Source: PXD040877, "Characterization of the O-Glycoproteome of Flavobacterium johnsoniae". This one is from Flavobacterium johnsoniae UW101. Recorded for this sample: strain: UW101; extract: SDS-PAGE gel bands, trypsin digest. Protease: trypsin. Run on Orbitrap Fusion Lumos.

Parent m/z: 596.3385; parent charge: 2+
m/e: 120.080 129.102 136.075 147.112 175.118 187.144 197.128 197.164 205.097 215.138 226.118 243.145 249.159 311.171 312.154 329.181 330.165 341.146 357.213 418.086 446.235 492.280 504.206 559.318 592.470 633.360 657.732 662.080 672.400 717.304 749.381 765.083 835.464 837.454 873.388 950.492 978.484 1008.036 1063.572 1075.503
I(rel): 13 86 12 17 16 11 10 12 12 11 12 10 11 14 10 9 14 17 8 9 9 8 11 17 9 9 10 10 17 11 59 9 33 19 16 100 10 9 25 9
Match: KIDYILEAAR
Match confidence: near certain
Chemical formula: C54H90N14O16; Monoisotopic mass: 1190.6659 Da; Error: -2.9 ppm; Intensity explained: 35%; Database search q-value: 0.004; Protein: Nitroreductase (Fjoh_4487, A5FBD8); Measured neutral mass: 1190.662 Da
Peaks accounted for:
y1: 175.118
y4: 446.235
y5: 559.318
y6: 672.400
y7: 835.464
y8: 950.492
y9: 1063.572
b3: 357.213
b5: 633.360
Imm-Y: 136.075